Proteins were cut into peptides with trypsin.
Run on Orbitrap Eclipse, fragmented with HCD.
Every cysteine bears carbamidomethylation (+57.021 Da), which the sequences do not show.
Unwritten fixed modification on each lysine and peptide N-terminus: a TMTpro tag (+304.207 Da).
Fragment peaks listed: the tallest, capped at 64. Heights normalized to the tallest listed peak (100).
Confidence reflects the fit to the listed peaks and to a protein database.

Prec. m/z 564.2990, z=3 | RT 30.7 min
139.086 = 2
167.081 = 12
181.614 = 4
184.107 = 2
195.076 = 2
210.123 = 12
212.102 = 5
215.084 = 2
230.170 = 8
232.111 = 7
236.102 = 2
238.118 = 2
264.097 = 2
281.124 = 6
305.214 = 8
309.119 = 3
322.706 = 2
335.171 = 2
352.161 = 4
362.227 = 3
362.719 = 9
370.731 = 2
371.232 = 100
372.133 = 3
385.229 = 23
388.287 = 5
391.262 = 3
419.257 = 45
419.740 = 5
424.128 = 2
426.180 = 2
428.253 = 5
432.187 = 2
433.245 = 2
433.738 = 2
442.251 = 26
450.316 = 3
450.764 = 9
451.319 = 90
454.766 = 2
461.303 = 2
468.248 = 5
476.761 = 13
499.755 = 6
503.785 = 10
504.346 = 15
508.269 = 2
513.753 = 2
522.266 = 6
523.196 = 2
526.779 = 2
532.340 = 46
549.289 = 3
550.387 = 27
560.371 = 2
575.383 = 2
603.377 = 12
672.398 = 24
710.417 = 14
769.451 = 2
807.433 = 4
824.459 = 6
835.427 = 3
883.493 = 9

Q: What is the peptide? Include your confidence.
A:
1. NLAS[+79.9663]PNCVK	very strong, 99%

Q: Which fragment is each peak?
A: int PN-CO (184.11); int PN (212.10); intact tag (305.21); int PNC (372.13); a1 (391.26); b1 (419.26); y1 (451.32); a2 (504.35); b2 (532.34); y2 (550.39); a3 (575.38); b3 (603.38); b4-H3PO4 (672.40); y3 (710.42); b5-H3PO4 (769.45); y4-NH3 (807.43); y4 (824.46); b6-H3PO4 (883.49)

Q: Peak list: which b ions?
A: b1, b2 and b3.